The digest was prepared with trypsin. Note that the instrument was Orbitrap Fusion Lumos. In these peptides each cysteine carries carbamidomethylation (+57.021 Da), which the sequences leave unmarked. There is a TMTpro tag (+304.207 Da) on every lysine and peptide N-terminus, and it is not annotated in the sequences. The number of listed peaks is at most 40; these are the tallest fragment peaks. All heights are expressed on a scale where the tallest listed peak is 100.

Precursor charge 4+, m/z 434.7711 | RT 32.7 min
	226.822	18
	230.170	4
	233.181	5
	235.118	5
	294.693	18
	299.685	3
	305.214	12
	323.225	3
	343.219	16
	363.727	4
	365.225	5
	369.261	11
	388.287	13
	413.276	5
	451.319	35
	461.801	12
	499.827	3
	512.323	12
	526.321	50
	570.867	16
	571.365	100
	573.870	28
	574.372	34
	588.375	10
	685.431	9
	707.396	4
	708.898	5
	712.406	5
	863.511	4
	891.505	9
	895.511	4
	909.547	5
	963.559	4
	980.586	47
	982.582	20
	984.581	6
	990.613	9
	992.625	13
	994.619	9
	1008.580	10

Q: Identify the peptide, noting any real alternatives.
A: KQGEPHK
Est. probability: 99%

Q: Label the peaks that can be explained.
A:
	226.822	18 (unassigned)
	230.170	4 (unassigned)
	233.181	5 (unassigned)
	235.118	5 (unassigned)
	294.693	18 (y2++)
	299.685	3 (unassigned)
	305.214	12 (cleaved tag)
	323.225	3 (unassigned)
	343.219	16 (y3++)
	363.727	4 (unassigned)
	365.225	5 (unassigned)
	369.261	11 (b1++)
	388.287	13 (unassigned)
	413.276	5 (unassigned)
	451.319	35 (y1)
	461.801	12 (b3++)
	499.827	3 (unassigned)
	512.323	12 (unassigned)
	526.321	50 (b4++)
	570.867	16 (unassigned)
	571.365	100 (unassigned)
	573.870	28 (unassigned)
	574.372	34 (unassigned)
	588.375	10 (y2)
	685.431	9 (y3)
	707.396	4 (unassigned)
	708.898	5 (unassigned)
	712.406	5 (unassigned)
	863.511	4 (unassigned)
	891.505	9 (unassigned)
	895.511	4 (unassigned)
	909.547	5 (unassigned)
	963.559	4 (unassigned)
	980.586	47 (unassigned)
	982.582	20 (unassigned)
	984.581	6 (unassigned)
	990.613	9 (unassigned)
	992.625	13 (unassigned)
	994.619	9 (unassigned)
	1008.580	10 (unassigned)

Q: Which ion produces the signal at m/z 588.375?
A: m/z 588.375 is identified as y2, representing the last 2 residues (HK), charge 1+.

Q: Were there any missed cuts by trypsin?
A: After K1; 1 in total.

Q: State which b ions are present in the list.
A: b1, b3 and b4.